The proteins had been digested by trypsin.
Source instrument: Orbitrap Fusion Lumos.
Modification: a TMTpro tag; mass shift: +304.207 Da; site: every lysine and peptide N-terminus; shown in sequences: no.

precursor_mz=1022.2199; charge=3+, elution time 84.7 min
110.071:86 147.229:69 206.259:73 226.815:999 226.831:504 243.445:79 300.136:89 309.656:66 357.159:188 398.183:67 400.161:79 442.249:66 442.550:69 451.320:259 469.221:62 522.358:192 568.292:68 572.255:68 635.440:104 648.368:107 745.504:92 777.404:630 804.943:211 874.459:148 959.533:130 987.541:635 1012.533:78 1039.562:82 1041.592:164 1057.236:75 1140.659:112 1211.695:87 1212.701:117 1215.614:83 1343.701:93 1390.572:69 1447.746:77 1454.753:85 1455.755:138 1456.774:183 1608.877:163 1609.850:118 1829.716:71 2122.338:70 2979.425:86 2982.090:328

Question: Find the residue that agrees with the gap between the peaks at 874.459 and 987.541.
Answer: A residue mass of 113.084, that of leucine or isoleucine (L/I), matches the observed gap of 113.082.

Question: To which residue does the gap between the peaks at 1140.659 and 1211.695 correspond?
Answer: The interval measures 71.036 and matches alanine (A), residue mass 71.037.

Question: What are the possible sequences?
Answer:
#1 GASAGEPIPMAGIPYHAVENYLAK (confident)

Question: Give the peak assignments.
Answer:
y1 +K 451.320
y2 +A 522.358
y3 +L 635.440
y6 +ENY 1041.592
y7 +V 1140.659
y8 +A 1211.695
y11 +PYH 1608.877
y11++ 804.943
y16++ 1039.562
b5 648.368
b6 +E 777.404
b7 +P 874.459
b8 +I 987.541
b12 1343.701
b13 +I 1456.774
b18++ 1012.533
PMA internal 300.136
PMAG internal 357.159
PYH internal 398.183
PYHA internal 469.221
PYHAV internal 568.292
imm H 110.071
y8 isotope 1212.701

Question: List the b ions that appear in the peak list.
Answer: b5, b6, b7, b8, b12, b13 and b18.

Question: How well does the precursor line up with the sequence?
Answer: By calculation the m/z is 1022.2189, which means an error of +1.0 ppm.

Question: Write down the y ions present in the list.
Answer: y1, y2, y3, y6, y7, y8, y11 and y16.

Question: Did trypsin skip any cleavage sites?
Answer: Missed sites: 0.